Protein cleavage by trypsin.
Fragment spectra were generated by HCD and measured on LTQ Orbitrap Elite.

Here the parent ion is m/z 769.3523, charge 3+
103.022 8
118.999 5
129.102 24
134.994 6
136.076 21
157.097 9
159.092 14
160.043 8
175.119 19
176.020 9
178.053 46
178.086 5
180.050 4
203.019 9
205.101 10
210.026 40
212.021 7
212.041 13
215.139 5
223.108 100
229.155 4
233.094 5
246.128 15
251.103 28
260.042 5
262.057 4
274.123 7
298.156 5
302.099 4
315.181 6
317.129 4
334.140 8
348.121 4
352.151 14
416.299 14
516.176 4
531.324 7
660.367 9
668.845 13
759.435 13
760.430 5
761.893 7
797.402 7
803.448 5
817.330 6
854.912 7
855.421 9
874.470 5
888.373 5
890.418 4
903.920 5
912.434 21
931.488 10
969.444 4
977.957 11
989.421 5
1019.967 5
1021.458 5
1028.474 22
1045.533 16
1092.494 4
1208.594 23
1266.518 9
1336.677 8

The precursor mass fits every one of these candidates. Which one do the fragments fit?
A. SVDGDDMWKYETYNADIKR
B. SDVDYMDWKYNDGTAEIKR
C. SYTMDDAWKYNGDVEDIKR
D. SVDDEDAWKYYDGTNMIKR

Answer: C
How many b and y ions does each candidate match? 4 for A, 2 for B, 20 for C and 2 for D.

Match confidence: 99%
Fragment matches:
136.076	Y immonium
159.092	W immonium
175.119	y1
223.108	a2
233.094	b2-H2O
251.103	b2
302.099	int DDA
315.181	int WK
334.140	b3-H2O
348.121	int TMD
352.151	b3
416.299	y3
531.324	y4
660.367	y5
668.845	y11++
759.435	y6
761.893	y12++
797.402	y13++
854.912	y14++
855.421	y14++ isotope
874.470	y7
888.373	b15++
903.920	y15-NH3++
912.434	y15++
931.488	y8
969.444	y16-NH3++
977.957	y16++
1019.967	y17-NH3++
1028.474	y17++
1045.533	y9
1208.594	y10
1336.677	y11